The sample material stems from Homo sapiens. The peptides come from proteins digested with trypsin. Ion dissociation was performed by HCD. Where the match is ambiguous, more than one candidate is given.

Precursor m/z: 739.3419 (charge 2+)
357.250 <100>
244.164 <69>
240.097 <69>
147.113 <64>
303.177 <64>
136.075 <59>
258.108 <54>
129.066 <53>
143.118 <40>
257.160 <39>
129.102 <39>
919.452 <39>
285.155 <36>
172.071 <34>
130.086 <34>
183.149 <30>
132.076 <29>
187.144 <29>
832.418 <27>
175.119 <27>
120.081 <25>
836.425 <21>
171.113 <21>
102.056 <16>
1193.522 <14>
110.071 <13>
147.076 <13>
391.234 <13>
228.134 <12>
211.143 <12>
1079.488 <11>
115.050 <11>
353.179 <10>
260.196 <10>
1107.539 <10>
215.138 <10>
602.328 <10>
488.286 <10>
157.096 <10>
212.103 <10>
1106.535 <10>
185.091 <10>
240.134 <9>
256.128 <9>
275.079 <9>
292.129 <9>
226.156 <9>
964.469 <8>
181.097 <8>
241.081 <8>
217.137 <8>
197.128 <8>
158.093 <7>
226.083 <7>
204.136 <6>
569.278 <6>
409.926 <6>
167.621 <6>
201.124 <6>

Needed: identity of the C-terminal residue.
Residue: lysine (K).

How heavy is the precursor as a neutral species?
Computed: 1476.669 Da. Method: (m/z − 1.00728) × 2.

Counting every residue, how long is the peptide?
13 residues.

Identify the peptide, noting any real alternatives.
[Carbamyl]-AGLNC[Carbamidomethyl]STENMPIK
Match confidence: almost certain
Runners-up: none

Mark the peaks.
357.250 (y3), 147.113 (y1), 257.160 (a3), 129.102 (y1-H2O), 919.452 (y8), 285.155 (b3), 172.071 (b2), 130.086 (y1-NH3), 832.418 (y7), 102.056 (imm E), 1193.522 (y10), 1079.488 (y9), 115.050 (b1), 260.196 (y2), 602.328 (y5), 488.286 (y4)